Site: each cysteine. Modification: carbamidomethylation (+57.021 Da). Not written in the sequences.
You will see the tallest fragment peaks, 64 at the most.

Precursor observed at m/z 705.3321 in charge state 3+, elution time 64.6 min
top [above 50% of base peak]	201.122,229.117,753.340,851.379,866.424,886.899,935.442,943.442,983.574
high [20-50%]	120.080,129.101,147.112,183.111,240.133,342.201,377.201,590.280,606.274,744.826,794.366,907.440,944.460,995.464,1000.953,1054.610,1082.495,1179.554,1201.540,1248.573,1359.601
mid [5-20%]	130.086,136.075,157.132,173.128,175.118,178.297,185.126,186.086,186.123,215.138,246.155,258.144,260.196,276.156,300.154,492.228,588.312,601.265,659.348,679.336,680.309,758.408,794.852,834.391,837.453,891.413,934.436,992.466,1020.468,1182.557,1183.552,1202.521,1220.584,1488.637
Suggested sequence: not identified
Precursor neutral mass: 2112.974 Da

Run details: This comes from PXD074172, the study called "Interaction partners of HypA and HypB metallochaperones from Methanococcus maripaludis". This sample is of Methanococcus maripaludis origin. Sample conditions: material: Strep-Tactin affinity-purified protein complexes. Digestion enzyme: trypsin. Tandem mass spectra were obtained on Orbitrap Fusion Lumos.